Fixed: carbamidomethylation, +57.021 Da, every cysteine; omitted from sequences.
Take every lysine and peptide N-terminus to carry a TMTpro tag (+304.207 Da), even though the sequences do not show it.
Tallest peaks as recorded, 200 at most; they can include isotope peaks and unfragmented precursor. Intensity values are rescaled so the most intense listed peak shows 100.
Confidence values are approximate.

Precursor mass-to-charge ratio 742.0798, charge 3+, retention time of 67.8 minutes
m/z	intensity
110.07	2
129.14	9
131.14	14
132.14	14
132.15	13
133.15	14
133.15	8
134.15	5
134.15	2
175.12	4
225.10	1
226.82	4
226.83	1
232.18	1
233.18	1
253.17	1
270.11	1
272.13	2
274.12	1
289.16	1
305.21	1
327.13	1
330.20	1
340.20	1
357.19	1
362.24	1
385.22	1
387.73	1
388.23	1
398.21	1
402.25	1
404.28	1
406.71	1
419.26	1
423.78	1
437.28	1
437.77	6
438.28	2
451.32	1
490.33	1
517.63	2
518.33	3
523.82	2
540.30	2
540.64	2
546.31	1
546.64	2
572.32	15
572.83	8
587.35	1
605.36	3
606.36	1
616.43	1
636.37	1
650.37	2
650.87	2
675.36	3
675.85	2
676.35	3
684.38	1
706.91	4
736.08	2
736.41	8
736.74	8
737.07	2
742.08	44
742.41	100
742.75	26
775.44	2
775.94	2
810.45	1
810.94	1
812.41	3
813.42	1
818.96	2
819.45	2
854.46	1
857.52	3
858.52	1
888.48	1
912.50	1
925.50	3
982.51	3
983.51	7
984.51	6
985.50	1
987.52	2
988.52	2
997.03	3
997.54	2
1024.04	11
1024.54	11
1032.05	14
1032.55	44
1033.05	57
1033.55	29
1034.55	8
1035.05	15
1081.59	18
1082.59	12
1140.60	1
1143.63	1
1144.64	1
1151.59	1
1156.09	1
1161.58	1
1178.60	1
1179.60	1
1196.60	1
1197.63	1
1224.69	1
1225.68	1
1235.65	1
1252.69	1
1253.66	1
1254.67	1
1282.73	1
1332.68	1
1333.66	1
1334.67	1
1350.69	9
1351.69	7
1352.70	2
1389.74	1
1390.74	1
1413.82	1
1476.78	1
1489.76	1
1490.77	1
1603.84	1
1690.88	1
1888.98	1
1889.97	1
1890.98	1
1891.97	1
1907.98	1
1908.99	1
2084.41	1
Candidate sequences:
- GGVSLRPGDGVIHSWLNR, 99%
Mods: only the fixed ones
Formula: C92[13C]7H159N29[15N]2O27
Error: -1.0 ppm
Share of listed intensity explained: 62%
Precursor neutral mass: 2223.218 Da
Annotation: 175.12: y1 | 289.16: y2 | 402.25: y3 | 675.36: y5 | 812.41: y6 | 406.71: y6++ | 925.50: y7 | 1081.59: y9 | 1350.69: y12 | 675.85: y12++ | 810.45: y14++ | 362.24: b1 | 419.26: b2 | 518.33: b3 | 605.36: b4 | 437.77: b6++ | 572.32: b9++ | 650.37: b11++ | 706.91: b12++ | 775.44: b13++ | 818.96: b14++ | 272.13: y2-NH3 | 385.22: y3-NH3 | 1178.60: y10-H2O | 1332.68: y12-H2O | 1333.66: y12-NH3 | 1489.76: y13-NH3 | 587.35: b4-H2O | 857.52: b6-NH3 | 490.33: a3 | 736.08: precursor-H2O+++ | 736.41: precursor-NH3+++ | 742.08: precursor+++ | 225.10: int(HS) | 270.11: int(PGD) | 274.12: int(SW) | 327.13: int(PGDG) | 110.07: imm. H | 305.21: intact tag | 129.14: tag reporter | 131.14: tag reporter | 132.14: tag reporter | 132.15: tag reporter | 133.15: tag reporter | 133.15: tag reporter | 134.15: tag reporter | 134.15: tag reporter | 438.28: b6++ iso1 | 572.83: b9++ iso1 | 606.36: b4 iso1 | 650.87: b11++ iso1 | 676.35: y12++ iso1 | 736.74: precursor-NH3+++ iso1 | 737.07: precursor-NH3+++ iso2 | 742.41: precursor+++ iso1 | 742.75: precursor+++ iso2 | 775.94: b13++ iso1 | 810.94: y14++ iso1 | 813.42: y6 iso1 | 819.45: b14++ iso1 | 858.52: b6-NH3 iso1 | 1082.59: y9 iso1 | 1179.60: y10-H2O iso1 | 1334.67: y12-NH3 iso1 | 1351.69: y12 iso1 | 1352.70: y12 iso2 | 1490.77: y13-NH3 iso1

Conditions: Digestion was done with trypsin. Mass spectrometer used: Orbitrap Fusion Lumos.